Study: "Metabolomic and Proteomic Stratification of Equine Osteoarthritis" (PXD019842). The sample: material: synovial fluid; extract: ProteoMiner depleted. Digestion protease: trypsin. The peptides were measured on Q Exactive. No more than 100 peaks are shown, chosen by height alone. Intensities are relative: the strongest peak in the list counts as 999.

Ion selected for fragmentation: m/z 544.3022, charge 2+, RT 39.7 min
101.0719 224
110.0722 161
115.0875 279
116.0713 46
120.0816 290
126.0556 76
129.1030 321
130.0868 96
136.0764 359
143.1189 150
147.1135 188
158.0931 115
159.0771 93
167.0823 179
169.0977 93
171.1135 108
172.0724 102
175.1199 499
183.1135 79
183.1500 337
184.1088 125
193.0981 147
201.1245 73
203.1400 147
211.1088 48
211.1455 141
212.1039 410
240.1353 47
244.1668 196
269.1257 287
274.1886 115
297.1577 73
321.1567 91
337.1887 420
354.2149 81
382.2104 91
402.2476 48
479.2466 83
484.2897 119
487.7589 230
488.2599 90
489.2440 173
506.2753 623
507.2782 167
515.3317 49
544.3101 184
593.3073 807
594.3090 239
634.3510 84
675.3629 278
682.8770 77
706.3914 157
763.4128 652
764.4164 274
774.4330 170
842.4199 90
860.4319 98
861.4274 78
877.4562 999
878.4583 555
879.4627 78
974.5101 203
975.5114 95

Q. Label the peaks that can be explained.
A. 175.12 -> y1 +R; 506.28 -> y4 +PAY; 593.31 -> y5 +S; 297.16 -> y5^2; 706.39 -> y6 +L; 763.41 -> y7 +G; 877.46 -> y8 +N; 974.51 -> y9 +P; 487.76 -> y9^2; 211.15 -> b2 +LP; 382.21 -> b4 +NG; 158.09 -> y1-NH3; 321.16 -> y2-NH3; 489.24 -> y4-NH3; 860.43 -> y8-NH3; 479.25 -> y9-NH3^2; 183.15 -> a2; 354.21 -> a4; 143.12 -> int(GL-CO); 169.10 -> int(PA); 171.11 -> int(GL); 172.07 -> int(NG); 183.11 -> int(LS-H2O); 184.11 -> int(PN-CO); 201.12 -> int(LS); 212.10 -> int(PN); 269.13 -> int(PNG); 136.08 -> immonium Y; 488.26 -> y9^2 iso1; 507.28 -> y4 iso1; 594.31 -> y5 iso1; 764.42 -> y7 iso1; 861.43 -> y8-NH3 iso1; 878.46 -> y8 iso1; 879.46 -> y8 iso2; 975.51 -> y9 iso1

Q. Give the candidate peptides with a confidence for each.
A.
#1 LPNGLSPAYR	almost certain, 99%

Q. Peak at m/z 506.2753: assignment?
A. That's y4 at m/z 506.2753, in other words the last 4 residues (PAYR), charge 1+.